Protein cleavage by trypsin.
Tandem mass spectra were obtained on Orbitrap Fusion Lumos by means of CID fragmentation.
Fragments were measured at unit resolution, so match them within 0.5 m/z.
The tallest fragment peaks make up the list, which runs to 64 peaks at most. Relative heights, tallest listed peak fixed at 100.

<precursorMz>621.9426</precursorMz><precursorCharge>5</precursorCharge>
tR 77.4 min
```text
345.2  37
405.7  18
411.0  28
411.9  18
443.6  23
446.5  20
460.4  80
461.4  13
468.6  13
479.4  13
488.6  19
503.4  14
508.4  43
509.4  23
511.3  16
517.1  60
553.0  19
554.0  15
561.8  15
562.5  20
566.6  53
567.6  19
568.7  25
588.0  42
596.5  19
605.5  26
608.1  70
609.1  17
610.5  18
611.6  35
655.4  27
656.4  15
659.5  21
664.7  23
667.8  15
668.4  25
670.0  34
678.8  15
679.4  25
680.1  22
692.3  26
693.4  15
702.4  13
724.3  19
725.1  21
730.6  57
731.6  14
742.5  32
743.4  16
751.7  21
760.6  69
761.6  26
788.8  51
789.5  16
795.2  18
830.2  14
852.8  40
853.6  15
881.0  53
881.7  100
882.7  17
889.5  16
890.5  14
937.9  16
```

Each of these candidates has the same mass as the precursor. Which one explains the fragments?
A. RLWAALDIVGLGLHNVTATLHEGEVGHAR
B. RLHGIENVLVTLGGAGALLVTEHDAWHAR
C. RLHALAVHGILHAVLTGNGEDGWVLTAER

Option B. Matched b and y fragment ions: 8 for A, 25 for B and 9 for C.

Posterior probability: 99%
Fragment annotation: 788.8 [y14^2+], 852.8 [y16^2+], 881.0 [y17^2+], 411.0 [b7^2+], 460.4 [b8^2+], 517.1 [b9^2+], 566.6 [b10^2+], 730.6 [b14^2+], 830.2 [b17^2+]